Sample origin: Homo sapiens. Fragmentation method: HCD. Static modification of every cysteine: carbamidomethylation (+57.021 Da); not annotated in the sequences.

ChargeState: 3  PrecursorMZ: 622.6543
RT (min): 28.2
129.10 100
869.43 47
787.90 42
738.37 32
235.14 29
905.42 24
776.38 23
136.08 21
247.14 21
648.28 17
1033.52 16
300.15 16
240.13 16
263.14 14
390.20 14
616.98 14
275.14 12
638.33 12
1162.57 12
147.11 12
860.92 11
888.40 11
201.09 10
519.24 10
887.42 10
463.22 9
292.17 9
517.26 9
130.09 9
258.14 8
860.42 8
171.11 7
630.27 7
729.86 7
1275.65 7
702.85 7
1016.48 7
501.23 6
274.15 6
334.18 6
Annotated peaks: {"y1 +K": 147.11, "y3 +NE": 390.20, "y4 +E": 519.24, "y5 +E": 648.28, "y6 +K": 776.38, "y7 +E": 905.42, "y8 +K": 1033.52, "y8(2+)": 517.26, "y10 +IE": 1275.65, "y10(2+)": 638.33, "y11(2+) +E": 702.85, "y12(2+) +A": 738.37, "y13(2+) +V": 787.90, "y14(2+) +Y": 869.43, "b2 +KY": 292.17, "b14(2+)": 860.42, "y1-H2O": 129.10, "y1-NH3": 130.09, "y2-H2O": 258.14, "y4-H2O": 501.23, "y5-H2O": 630.27, "y7-H2O": 887.42, "y7-NH3": 888.40, "y12-NH3(2+)": 729.86, "y14-NH3(2+)": 860.92, "b2-H2O": 274.15, "b2-NH3": 275.14, "precursor-NH3(3+)": 616.98, "int. VA": 171.11, "int. AE": 201.09, "int. YV-CO": 235.14, "int. YV": 263.14, "int. VAE": 300.15, "int. YVA": 334.18, "int. YVAE": 463.22, "immonium Y": 136.08}
Candidate peptides:
1) KYVAEIEKEKEENEK	99%
Modifications: none
Formula: C81H132N20O30
Theoretical neutral mass: 1864.9418 Da
Backbone bonds with an ion: 12 of 14
From protein: Proteasome subunit alpha type-7 (PSMA7, O14818)
Protein positions: 227-241